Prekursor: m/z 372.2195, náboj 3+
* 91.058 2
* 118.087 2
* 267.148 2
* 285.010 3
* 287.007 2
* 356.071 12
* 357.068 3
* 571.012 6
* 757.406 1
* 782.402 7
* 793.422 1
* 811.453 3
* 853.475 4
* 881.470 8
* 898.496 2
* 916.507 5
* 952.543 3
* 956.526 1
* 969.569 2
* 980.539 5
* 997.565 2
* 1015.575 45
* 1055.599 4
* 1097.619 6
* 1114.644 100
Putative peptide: RRSENRVVV - 90%
Modifications: none | Molecular formula: C45H83N19O14 | Cleavages seen: 2 of 8 | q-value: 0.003 | Taxon: Homo sapiens | Observed mass: 1113.637 Da
Marked peaks: 1114.644 is prec, 881.470 is b7-NH3, 782.402 is b6-NH3, 980.539 is b8-NH3, 997.565 is b8, 969.569 is a8, 898.496 is b7, 118.087 is y1

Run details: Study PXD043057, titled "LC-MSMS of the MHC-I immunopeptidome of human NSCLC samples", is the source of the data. Organism(s): Homo sapiens. Sample conditions: material: lung tumor tissue; clinical group: non-small cell lung carcinoma; extract: MHC class I immunoprecipitation (W6/32), eluted peptides. The workflow contained no protease digestion step. MS used: orbitrap.